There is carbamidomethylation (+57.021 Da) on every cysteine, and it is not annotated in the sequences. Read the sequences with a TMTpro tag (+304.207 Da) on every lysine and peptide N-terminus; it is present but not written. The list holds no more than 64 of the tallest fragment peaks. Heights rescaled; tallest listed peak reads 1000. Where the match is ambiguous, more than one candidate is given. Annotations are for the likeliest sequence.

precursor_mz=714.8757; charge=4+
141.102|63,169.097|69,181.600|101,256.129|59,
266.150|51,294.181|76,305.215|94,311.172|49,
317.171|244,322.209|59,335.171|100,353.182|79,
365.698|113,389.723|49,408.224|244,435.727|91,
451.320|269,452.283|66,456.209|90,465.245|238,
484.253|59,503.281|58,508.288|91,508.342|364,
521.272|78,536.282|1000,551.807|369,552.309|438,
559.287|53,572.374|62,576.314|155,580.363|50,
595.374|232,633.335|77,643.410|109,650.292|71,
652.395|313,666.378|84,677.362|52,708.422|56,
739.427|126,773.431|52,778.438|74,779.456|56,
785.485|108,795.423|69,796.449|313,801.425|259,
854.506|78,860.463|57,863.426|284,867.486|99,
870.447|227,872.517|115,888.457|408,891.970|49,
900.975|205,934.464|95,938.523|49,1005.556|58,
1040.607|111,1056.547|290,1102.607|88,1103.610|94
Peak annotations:
451.32	y1
508.34	y2
595.37	y3
652.40	y4
739.43	y5
796.45	y6
867.49	y7
938.52	y8
900.98	y17++
465.25	b1
536.28	b2
633.34	b3
801.43	b5
888.46	b6
1056.55	b8
778.44	y6-H2O
389.72	y6-H2O++
891.97	y17-H2O++
870.45	b6-H2O
508.29	a2
773.43	a5
860.46	a6
141.10	internal AP-CO
169.10	internal AP
256.13	internal PAS
266.15	internal APP
294.18	internal PPV
311.17	internal PVN
353.18	internal PPAS
408.22	internal PPVN
456.21	internal PATAD
521.27	internal PPASPA
576.31	internal PAPPVN
305.22	tag ion
Top candidate: CAPPASPAPPVNPATADAAGSGSGK
Confidence: high
PTMs: only the fixed ones
Elemental formula: C110[13C]14H200N30[15N]4O40S
Monoisotopic mass: 2855.4733 Da
Bonds covered: 14 of 24
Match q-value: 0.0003
From protein: Phostensin (Ppp1r18, Q8BQ30)
Location: 459-483
Protein's organism: Mus musculus
Order not fixed by the main ion series: P4-A5, P7-A8, P9-D17

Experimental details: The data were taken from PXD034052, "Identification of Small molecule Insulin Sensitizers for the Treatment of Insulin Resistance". The biological material was derived from Mus musculus. Sample details: multiplex: pooled TMTpro-16plex channels of mixed experimental conditions. Protease used: trypsin. MS2 spectra: HCD, acquired on Orbitrap Eclipse.